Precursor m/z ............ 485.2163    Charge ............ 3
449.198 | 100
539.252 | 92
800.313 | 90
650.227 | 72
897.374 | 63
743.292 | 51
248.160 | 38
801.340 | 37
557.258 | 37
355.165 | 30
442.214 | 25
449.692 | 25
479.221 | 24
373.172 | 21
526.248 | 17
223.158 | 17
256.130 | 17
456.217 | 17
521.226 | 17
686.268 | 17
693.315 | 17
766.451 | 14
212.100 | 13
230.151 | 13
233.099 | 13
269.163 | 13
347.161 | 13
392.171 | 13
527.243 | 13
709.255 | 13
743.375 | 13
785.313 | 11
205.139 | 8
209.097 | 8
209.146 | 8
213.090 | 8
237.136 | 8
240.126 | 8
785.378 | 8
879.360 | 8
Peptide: EKDPSPGGC(+57.02)YDTK 99%
Modifications: carbamidomethylation on C9
Monoisotopic mass: 1452.6191 Da
Matched intensity: 59%
Bonds covered: 7 of 12
Fragment assignments: 230.151 is a2, 248.160 is y2, 347.161 is b7-18^2+, 355.165 is b3-18, 373.172 is b3, 449.198 is y8^2+, 526.248 is y4, 539.252 is b5-18, 557.258 is b5, 686.268 is y5, 693.315 is b7-18, 743.292 is y6, 800.313 is y7, 879.360 is y8-18, 897.374 is y8

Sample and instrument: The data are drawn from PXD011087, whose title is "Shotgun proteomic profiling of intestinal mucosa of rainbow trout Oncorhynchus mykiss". Sample species: Oncorhynchus mykiss. Sample conditions: material: posterior intestinal mucosa; treatment: Yersinia ruckeri biotype 1 (CSF007-82) bath exposure; time: 3 days post exposure; extract: FASP tryptic digest. Proteins were subjected to digestion with trypsin. Run on TripleTOF 5600.